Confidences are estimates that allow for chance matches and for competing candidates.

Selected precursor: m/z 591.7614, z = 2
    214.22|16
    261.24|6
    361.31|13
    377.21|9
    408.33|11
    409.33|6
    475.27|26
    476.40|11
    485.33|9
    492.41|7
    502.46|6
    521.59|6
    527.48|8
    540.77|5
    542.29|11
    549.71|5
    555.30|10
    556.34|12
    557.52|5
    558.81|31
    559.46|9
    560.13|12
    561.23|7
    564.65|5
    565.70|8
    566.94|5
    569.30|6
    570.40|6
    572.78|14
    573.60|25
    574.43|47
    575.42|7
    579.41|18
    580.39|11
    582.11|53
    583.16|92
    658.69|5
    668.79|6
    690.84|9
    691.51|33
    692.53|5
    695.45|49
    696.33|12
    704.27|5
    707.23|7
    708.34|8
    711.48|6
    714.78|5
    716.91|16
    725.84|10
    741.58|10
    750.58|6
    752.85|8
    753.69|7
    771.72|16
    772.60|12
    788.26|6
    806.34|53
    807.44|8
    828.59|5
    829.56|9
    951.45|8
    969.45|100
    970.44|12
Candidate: VNYDTDNWR
Confidence: almost certain
Molecular formula: C51H71N15O18
Mass error: -1.6 ppm
Backbone bonds with an ion: 6 of 8
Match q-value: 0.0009
Organism: Magallana gigas
Order not fixed by the main ion series: T5-D6, W8-R9
Fragment annotation: 214.22 = b2, 361.31 = y2, 377.21 = b3, 475.27 = y3, 476.40 = y3 M+1, 485.33 = y7^2+, 492.41 = b4, 542.29 = y8^2+, 583.16 = precursor-H2O^2+, 691.51 = y5, 692.53 = y5 M+1, 708.34 = b6, 806.34 = y6, 807.44 = y6 M+1, 951.45 = y7-H2O, 969.45 = y7, 970.44 = y7 M+1

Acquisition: The sample originates from Magallana gigas. Conditions of this sample: material: gill mitochondria. Digestion of the proteins employed trypsin. Fragmentation = CID. Fragment m/z values are accurate only to about 0.5.